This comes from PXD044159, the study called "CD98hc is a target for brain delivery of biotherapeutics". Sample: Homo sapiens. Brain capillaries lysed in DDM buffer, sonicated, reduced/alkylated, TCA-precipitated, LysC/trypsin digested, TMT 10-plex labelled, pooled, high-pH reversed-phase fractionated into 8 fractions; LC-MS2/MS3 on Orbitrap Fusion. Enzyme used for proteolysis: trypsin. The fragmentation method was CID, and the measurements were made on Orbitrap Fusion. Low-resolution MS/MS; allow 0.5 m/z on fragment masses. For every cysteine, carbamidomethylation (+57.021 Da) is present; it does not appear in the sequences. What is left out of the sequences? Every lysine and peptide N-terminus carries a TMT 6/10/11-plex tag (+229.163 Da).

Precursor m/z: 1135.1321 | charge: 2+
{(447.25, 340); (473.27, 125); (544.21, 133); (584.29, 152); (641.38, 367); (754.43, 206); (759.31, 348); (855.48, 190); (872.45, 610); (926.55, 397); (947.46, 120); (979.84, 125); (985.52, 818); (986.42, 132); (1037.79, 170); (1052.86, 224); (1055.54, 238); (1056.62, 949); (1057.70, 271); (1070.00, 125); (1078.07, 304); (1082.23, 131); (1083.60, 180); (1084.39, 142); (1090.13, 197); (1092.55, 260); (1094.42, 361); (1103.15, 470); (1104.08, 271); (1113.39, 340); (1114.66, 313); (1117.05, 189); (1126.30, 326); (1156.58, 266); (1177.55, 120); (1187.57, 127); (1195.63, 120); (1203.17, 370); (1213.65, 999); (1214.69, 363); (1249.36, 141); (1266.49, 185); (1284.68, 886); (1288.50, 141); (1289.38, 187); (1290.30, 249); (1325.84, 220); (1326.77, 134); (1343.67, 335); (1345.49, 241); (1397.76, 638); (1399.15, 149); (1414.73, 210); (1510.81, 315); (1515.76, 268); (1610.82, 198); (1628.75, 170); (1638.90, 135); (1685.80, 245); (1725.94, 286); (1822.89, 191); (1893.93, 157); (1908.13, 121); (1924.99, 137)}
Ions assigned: 447.25 is y2, 473.27 is b2, 544.21 is b3, 584.29 is y3, 641.38 is y4, 754.43 is y5, 759.31 is b5, 855.48 is y6, 872.45 is b6, 926.55 is y7, 947.46 is b17^2, 985.52 is b7, 986.42 is b7 isotope, 1055.54 is y8, 1056.62 is b8, 1057.70 is b8 isotope, 1126.30 is prec-18^2, 1156.58 is y9, 1195.63 is y10-18, 1213.65 is y10, 1284.68 is y11, 1343.67 is b11, 1397.76 is y12, 1414.73 is b12, 1510.81 is y13, 1515.76 is b13, 1610.82 is b14-18, 1628.75 is b14, 1638.90 is y14, 1685.80 is b15, 1725.94 is y15, 1822.89 is b16, 1893.93 is b17, 1924.99 is y17
Top hit: DQASQLLAGTEATLGHAK
Confidence: 99%
Modifications: only the fixed ones | Monoisotopic mass: 2268.2480 Da | Cleavages seen: 17 of 17 | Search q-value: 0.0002 | Observed mass: 2268.250 Da